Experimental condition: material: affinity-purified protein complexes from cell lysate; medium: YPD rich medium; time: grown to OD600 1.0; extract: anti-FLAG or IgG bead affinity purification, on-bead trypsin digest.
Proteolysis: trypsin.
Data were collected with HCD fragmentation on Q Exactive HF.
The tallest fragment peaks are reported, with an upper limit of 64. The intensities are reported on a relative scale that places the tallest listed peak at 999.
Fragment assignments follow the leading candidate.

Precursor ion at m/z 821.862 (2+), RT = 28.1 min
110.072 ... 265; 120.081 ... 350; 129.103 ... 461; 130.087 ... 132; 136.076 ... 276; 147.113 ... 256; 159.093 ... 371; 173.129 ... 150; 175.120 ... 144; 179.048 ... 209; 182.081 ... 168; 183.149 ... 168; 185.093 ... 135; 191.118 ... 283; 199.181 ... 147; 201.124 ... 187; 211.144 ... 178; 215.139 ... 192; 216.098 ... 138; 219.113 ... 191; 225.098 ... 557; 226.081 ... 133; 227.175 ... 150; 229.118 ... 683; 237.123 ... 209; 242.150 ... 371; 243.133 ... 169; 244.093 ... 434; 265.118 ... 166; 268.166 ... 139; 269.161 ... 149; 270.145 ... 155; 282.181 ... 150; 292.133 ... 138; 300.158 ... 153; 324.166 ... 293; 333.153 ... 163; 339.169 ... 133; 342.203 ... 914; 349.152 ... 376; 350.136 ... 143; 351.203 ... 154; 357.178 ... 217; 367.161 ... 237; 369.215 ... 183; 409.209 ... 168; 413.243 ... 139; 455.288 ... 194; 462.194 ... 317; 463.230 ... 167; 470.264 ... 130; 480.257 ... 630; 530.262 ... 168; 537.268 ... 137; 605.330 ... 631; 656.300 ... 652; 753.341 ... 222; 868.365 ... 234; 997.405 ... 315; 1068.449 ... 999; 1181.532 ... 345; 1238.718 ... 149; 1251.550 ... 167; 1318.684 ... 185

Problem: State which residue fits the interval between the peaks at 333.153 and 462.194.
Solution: The residue mass of glutamate (E) is 129.043, which matches the gap of 129.041.

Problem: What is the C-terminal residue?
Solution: K (lysine).

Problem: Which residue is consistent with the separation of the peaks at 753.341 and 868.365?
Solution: The spacing of 115.024 matches aspartate (D), whose residue mass is 115.027.

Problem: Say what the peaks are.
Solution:
120.08 immonium F
129.10 y1-H2O
130.09 y1-NH3
147.11 y1
191.12 a2
219.11 b2
333.15 b3
357.18 internal NEI
409.21 y3
462.19 b4
537.27 y4
753.34 y6
868.37 y7
997.41 y8
1068.45 y9
1181.53 y10

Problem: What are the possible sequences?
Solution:
#1 AFNEIAEDSEQFDK (99%)

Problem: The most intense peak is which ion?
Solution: m/z 1068.449 represents y9, namely the last 9 residues (AEDSEQFDK), charge 1+.

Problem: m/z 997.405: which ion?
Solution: m/z 997.405: y8, the last 8 residues (EDSEQFDK), charge 1+.

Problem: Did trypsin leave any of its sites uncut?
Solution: Missed sites: 0.

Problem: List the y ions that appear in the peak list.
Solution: y1, y3, y4, y6, y7, y8, y9 and y10.